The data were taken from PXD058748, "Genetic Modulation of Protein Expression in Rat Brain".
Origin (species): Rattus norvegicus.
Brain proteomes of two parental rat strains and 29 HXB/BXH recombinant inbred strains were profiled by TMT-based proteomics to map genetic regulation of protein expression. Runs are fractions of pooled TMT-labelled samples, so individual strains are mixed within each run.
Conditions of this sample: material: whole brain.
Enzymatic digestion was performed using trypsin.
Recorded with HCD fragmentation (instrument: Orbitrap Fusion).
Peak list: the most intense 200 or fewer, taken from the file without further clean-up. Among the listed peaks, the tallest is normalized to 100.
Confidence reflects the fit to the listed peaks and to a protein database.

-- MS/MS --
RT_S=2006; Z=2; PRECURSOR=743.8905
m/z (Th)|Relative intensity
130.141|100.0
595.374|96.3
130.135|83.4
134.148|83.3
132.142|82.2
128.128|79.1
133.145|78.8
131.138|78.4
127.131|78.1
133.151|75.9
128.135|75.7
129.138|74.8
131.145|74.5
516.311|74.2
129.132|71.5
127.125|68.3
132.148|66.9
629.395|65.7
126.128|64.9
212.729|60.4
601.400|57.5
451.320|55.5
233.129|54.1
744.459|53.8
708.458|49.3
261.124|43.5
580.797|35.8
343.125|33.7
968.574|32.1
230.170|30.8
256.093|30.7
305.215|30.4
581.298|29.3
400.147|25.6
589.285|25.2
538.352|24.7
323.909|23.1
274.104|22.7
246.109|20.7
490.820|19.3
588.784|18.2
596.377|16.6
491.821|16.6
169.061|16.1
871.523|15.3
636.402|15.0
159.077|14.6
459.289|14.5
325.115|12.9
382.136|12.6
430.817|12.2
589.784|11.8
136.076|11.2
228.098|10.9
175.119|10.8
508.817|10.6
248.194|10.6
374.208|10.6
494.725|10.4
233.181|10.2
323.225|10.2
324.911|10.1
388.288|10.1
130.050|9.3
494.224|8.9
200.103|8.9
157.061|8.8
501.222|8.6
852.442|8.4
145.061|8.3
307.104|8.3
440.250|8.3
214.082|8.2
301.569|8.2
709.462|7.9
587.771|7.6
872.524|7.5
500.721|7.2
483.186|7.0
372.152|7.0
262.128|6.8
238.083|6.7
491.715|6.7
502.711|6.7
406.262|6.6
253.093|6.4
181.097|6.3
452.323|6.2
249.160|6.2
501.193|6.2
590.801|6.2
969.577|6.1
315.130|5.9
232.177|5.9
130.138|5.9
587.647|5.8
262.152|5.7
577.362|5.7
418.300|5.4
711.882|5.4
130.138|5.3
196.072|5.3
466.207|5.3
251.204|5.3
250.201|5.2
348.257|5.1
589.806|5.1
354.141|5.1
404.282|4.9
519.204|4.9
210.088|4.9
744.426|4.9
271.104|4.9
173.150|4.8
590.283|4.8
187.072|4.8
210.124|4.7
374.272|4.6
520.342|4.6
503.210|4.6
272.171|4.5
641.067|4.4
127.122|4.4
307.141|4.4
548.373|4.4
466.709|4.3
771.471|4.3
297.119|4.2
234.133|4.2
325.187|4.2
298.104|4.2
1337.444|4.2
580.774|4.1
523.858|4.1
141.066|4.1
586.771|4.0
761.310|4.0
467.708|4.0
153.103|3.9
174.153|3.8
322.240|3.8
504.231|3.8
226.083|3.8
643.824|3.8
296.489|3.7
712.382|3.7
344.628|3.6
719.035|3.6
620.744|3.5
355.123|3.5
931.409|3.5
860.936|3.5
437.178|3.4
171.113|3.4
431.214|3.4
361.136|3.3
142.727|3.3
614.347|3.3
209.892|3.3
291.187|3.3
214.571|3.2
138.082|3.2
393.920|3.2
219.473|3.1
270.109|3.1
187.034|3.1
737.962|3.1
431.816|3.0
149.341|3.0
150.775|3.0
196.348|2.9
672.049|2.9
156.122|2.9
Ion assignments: y1 +K[TMTpro] 451.320, y2 +S 538.352, y3 +G 595.374, y4 +L 708.458, y5 +Y 871.523, y6 +P 968.574, b2 +[Acetyl]-SG 187.072, b3 +S 274.104, b4 +S 361.136, b6 +GT 519.204, y2-H2O 520.342, y3-H2O 577.362, b2-H2O 169.061, b3-H2O 256.093, b4-H2O 343.125, b5-H2O 400.147, b6-H2O 501.193, b8-H2O 761.310, b10-H2O 931.409, a2 159.077, a3 246.109, internal PYL 374.208, Y immonium 136.076, intact tag 305.215, tag reporter 126.128, tag reporter 127.122, tag reporter 127.125, tag reporter 127.131, tag reporter 128.128, tag reporter 128.135, tag reporter 129.132, tag reporter 129.138, tag reporter 130.135, tag reporter 130.138, tag reporter 130.138, tag reporter 130.141, tag reporter 131.138, tag reporter 131.145, tag reporter 132.142, tag reporter 132.148, tag reporter 133.145, tag reporter 133.151, tag reporter 134.148, y1 iso1 452.323, y3 iso1 596.377, y4 iso1 709.462, y5 iso1 872.524, y6 iso1 969.577
Hits:
#1 [Acetyl]-SGSSGTPYLGSK[TMTpro]	very high
Modified residues: acetylation on the N-terminus and a TMTpro tag on K12; Elemental formula: C58[13C]7H104N14[15N]2O23; Monoisotopic mass: 1485.7636 Da; Error: +1.9 ppm; Backbone bonds with an ion: 9 of 11; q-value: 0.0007; From protein: LSM family member 14B (Lsm14b, A0A0G2JZY0); Location: 95-106; Taxon: Rattus norvegicus; Observed mass: 1485.766 Da; Order not fixed by the main ion series: S1-G2, G5-T6